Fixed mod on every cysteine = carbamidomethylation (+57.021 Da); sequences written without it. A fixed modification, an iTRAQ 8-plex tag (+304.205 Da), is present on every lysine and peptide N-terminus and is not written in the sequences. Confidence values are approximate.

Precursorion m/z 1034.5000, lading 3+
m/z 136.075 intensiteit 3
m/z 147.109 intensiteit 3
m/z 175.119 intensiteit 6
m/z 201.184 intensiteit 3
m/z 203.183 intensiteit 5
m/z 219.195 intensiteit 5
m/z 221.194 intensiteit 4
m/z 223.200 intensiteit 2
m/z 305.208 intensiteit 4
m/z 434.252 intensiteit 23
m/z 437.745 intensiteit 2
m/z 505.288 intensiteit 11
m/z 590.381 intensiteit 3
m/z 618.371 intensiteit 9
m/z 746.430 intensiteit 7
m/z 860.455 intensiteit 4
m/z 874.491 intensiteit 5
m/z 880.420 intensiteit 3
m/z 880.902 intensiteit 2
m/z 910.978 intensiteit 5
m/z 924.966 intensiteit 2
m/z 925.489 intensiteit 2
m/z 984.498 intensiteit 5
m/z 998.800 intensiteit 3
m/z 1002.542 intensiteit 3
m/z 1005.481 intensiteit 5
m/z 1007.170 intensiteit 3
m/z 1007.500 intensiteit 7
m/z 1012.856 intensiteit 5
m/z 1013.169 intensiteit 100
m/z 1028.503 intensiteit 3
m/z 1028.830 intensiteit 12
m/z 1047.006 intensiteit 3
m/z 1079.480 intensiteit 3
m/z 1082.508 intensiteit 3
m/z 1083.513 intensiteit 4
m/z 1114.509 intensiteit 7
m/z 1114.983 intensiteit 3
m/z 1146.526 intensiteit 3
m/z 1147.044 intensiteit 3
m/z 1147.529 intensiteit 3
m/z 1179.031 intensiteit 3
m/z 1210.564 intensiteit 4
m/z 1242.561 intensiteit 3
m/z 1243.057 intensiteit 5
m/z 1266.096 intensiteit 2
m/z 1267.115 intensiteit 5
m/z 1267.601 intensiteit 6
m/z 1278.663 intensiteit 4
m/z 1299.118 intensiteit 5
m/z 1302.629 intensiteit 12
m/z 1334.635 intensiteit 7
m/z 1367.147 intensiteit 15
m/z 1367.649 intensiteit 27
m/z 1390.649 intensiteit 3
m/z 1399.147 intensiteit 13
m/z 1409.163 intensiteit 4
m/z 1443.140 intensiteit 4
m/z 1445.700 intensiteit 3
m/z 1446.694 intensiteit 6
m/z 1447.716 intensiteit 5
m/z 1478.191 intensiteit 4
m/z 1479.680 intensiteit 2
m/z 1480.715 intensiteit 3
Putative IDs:
1. EALQQAGFEVARDEM[Oxidation]TATNFYFSR - good
Calculated monoisotopic mass: 3100.4867 Da
Precursor mass error: -2.7 ppm
Bond coverage: 11 of 23
Protein: Magnesium-protoporphyrin IX methyltransferase C-terminal domain-containing protein (PTTT1_LOCUS48475, A0A8J9X7X2)
Residues: 228-251
Organism: Phaeodactylum tricornutum
Order not fixed by the main ion series: A6-G7, F8-E9, V10-D13, M15-T16, A17-S23
Fragment matches:
m/z 136.075 intensiteit 3 imm Y
m/z 147.109 intensiteit 3 ?
m/z 175.119 intensiteit 6 y1
m/z 201.184 intensiteit 3 ?
m/z 203.183 intensiteit 5 ?
m/z 219.195 intensiteit 5 ?
m/z 221.194 intensiteit 4 ?
m/z 223.200 intensiteit 2 ?
m/z 305.208 intensiteit 4 ?
m/z 434.252 intensiteit 23 b1
m/z 437.745 intensiteit 2 ?
m/z 505.288 intensiteit 11 b2
m/z 590.381 intensiteit 3 a3
m/z 618.371 intensiteit 9 b3
m/z 746.430 intensiteit 7 b4
m/z 860.455 intensiteit 4 b13^2
m/z 874.491 intensiteit 5 b5
m/z 880.420 intensiteit 3 ?
m/z 880.902 intensiteit 2 ?
m/z 910.978 intensiteit 5 ?
m/z 924.966 intensiteit 2 b14^2
m/z 925.489 intensiteit 2 ?
m/z 984.498 intensiteit 5 ?
m/z 998.800 intensiteit 3 ?
m/z 1002.542 intensiteit 3 b7
m/z 1005.481 intensiteit 5 y8
m/z 1007.170 intensiteit 3 ?
m/z 1007.500 intensiteit 7 ?
m/z 1012.856 intensiteit 5 ?
m/z 1013.169 intensiteit 100 prec-64^3
m/z 1028.503 intensiteit 3 prec-18^3
m/z 1028.830 intensiteit 12 prec-17^3
m/z 1047.006 intensiteit 3 ?
m/z 1079.480 intensiteit 3 ?
m/z 1082.508 intensiteit 3 y19-64^2
m/z 1083.513 intensiteit 4 ?
m/z 1114.509 intensiteit 7 y19^2
m/z 1114.983 intensiteit 3 ?
m/z 1146.526 intensiteit 3 ?
m/z 1147.044 intensiteit 3 ?
m/z 1147.529 intensiteit 3 ?
m/z 1179.031 intensiteit 3 ?
m/z 1210.564 intensiteit 4 y21-64^2
m/z 1242.561 intensiteit 3 y21^2
m/z 1243.057 intensiteit 5 y21^2 13C
m/z 1266.096 intensiteit 2 ?
m/z 1267.115 intensiteit 5 ?
m/z 1267.601 intensiteit 6 ?
m/z 1278.663 intensiteit 4 b9
m/z 1299.118 intensiteit 5 y22^2
m/z 1302.629 intensiteit 12 y23-64^2
m/z 1334.635 intensiteit 7 y23^2
m/z 1367.147 intensiteit 15 ?
m/z 1367.649 intensiteit 27 ?
m/z 1390.649 intensiteit 3 ?
m/z 1399.147 intensiteit 13 ?
m/z 1409.163 intensiteit 4 ?
m/z 1443.140 intensiteit 4 ?
m/z 1445.700 intensiteit 3 ?
m/z 1446.694 intensiteit 6 ?
m/z 1447.716 intensiteit 5 ?
m/z 1478.191 intensiteit 4 ?
m/z 1479.680 intensiteit 2 ?
m/z 1480.715 intensiteit 3 ?

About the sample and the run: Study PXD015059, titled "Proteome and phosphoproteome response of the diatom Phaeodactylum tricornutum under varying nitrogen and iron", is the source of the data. Organism: Phaeodactylum tricornutum. Sample details: material: cells. Proteins were digested with trypsin. Spectra were acquired on LTQ Orbitrap Velos.